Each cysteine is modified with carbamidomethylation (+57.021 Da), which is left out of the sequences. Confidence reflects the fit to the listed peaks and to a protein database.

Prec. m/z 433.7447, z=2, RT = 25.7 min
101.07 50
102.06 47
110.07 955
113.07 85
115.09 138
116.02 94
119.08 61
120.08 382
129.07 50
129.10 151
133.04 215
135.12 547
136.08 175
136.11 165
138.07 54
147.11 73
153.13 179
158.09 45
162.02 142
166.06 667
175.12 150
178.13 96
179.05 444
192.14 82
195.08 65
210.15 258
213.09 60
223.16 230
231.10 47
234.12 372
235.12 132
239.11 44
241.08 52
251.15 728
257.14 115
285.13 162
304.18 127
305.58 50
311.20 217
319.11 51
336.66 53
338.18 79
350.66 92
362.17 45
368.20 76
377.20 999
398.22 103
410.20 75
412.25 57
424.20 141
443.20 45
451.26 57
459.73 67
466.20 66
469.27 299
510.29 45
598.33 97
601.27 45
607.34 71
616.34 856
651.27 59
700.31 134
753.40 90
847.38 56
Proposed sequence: IHFGTTGK(+6.02)
Conf.: 99%
Theoretical neutral mass: 865.4753 Da; Explained intensity: 58%; Cleavages seen: 7 of 7; Neutral mass: 865.475 Da
Fragment ions:
- 153.13: y1
- 210.15: y2
- 311.20: y3
- 412.25: y4
- 469.27: y5
- 616.34: y6
- 753.40: y7
- 377.20: y7++
- 251.15: b2
- 398.22: b3
- 135.12: y1-H2O
- 136.11: y1-NH3
- 192.14: y2-H2O
- 451.26: y5-H2O
- 598.33: y6-H2O
- 368.20: y7-H2O++
- 223.16: a2
- 257.14: int HF-CO
- 285.13: int HF
- 443.20: int HFGT
- 110.07: imm(H)
- 120.08: imm(F)

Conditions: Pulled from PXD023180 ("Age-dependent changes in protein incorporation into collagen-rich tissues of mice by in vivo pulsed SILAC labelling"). The sample originates from Mus musculus. Sample details: treatment: pulsed SILAC heavy lysine diet. The peptides come from proteins digested with trypsin. Fragmentation = HCD.